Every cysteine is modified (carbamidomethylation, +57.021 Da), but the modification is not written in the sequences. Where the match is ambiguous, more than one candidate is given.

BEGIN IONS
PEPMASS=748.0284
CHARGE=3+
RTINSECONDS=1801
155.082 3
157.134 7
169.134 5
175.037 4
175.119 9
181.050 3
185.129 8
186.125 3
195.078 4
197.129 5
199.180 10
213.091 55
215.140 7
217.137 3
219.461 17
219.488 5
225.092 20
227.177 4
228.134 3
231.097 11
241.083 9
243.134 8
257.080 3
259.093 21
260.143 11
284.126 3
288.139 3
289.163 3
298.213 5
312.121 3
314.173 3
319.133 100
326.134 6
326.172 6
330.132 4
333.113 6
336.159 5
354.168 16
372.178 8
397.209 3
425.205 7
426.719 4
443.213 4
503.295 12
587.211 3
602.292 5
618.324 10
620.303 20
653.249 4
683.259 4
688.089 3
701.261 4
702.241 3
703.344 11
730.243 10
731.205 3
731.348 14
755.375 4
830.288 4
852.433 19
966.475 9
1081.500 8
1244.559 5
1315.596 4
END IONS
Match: EELALIEEAYDNPHDTLNR
Reliability: secure
Other possibilities: none
Modified residues: none
Elemental formula: C96H148N26O36
Calculated monoisotopic mass: 2241.0550 Da
Protein's organism: Saccharomyces cerevisiae
Residues whose order the peaks leave open: L5-E8, T16-L17
Annotated peaks:
175.119 y1
231.097 a2
241.083 b2-H2O
259.093 b2
289.163 y2
298.213 int(LAL)
312.121 int(EEA-H2O)
314.173 int(ELA)
330.132 int(EEA)
354.168 b3-H2O
372.178 b3
425.205 b4-H2O
426.719 y7++
443.213 b4
503.295 y4
618.324 y5
755.375 y6
852.433 y7
966.475 y8
1081.500 y9
1244.559 y10
1315.596 y11

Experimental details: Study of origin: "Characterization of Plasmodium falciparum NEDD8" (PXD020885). Origin (species): Saccharomyces cerevisiae. Recorded for this sample: strain: BY4741; material: anti-HA immunoprecipitate of cell lysate; genotype: rub1 deletion expressing HA-tagged P. falciparum NEDD8; treatment: anti-HA immunoprecipitation; medium: YPD; extract: in-gel tryptic digest. Proteolysis was carried out with trypsin. The instrument in this experiment was Q Exactive HF; ions were fragmented by HCD.